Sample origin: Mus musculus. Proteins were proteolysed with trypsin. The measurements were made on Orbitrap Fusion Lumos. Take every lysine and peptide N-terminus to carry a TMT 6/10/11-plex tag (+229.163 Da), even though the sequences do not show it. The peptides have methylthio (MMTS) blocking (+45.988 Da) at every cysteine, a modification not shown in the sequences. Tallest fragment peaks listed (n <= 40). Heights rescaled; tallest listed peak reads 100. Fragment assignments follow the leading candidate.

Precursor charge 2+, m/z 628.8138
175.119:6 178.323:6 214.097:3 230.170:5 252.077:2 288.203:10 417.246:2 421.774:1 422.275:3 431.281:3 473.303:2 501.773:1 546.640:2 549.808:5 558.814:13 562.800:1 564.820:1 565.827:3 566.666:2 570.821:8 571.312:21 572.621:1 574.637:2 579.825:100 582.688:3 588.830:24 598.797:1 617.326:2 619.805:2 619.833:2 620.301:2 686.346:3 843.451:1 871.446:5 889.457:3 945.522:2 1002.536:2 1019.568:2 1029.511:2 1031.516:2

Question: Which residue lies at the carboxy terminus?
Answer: Arginine, written R.

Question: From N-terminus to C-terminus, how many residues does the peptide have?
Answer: It contains 8 residues.

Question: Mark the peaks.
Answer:
- y1, 175.12
- y2, 288.20
- y3, 417.25
- y5, 617.33
- b2, 473.30
- y6-H3PO4, 686.35
- b6-H3PO4, 871.45
- parent-H3PO4++, 579.83
- parent-H2O++, 619.81
- parent-NH3++, 620.30
- tag ion, 230.17

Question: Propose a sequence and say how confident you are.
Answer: {"SRS[+79.9663]AEELR": "98%"}

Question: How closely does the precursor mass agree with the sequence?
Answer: Compared with the calculated m/z (628.8135), the error amounts to +0.5 ppm.

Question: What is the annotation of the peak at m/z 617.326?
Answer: m/z 617.326 corresponds to y5, i.e. the last 5 residues (AEELR), charge 1+.

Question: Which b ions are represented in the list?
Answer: b2.

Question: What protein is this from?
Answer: Periaxin (Prx, O55103), residues 5 to 12.